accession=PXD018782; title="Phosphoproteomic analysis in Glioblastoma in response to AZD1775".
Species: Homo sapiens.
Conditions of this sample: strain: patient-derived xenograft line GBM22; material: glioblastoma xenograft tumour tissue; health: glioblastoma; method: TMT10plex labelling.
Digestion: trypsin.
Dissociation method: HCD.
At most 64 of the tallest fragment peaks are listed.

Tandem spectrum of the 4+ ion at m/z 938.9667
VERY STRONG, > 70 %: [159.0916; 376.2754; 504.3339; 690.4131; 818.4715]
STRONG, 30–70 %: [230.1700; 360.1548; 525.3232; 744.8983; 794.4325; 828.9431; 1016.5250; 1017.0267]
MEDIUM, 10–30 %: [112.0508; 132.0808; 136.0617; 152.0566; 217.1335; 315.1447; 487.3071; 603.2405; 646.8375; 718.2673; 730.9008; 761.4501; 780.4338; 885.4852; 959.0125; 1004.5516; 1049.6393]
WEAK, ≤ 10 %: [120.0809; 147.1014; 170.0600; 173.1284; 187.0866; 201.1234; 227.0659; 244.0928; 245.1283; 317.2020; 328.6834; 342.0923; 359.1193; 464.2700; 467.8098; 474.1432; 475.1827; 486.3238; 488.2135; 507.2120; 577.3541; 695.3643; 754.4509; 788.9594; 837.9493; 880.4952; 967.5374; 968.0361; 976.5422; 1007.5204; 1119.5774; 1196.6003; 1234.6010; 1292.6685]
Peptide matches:
  [TMT6plex]-SFIK[TMT6plex]DY[Phospho]PVVSIEDPFDQDDWGAWQK[TMT6plex], probability 0.99
Elemental formula: C163[13C]12H254N34[15N]3O52P
Precursor error: -1.1 ppm
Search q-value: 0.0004
Protein match: Alpha-enolase (ENO1, P06733)
Position in protein: 282-306
Protein's organism: Homo sapiens
Order not shown by the fragments: I11-E12, P14-Q17
Ion assignments:
120.0809,immonium F
159.0916,immonium W
173.1284,internal SI-CO
201.1234,internal SI
217.1335,internal PF-CO
230.1700,whole tag
244.0928,internal DQ
245.1283,internal PF
315.1447,internal WQ
317.2020,b1
359.1193,internal DQD
360.1548,internal DPF
376.2754,y1
464.2700,b2
467.8098,b4++
474.1432,internal DQDD
475.1827,internal DPFD
486.3238,y2-H2O
487.3071,y2-NH3
488.2135,internal PFDQ
504.3339,y2
525.3232,b5++
577.3541,b3
603.2405,internal PFDQD
646.8375,b6++
690.4131,y3
695.3643,b7++
718.2673,internal PFDQDD
744.8983,b8++
761.4501,y4
794.4325,b9++
818.4715,y5
828.9431,b10-H2O++
837.9493,b10++
885.4852,b11-H2O++
959.0125,b12++
1004.5516,y6
1007.5204,b13-H2O++
1016.5250,b13++
1017.0267,b13++ isotope
1049.6393,b5
1119.5774,y7
1234.6010,y8
1292.6685,b6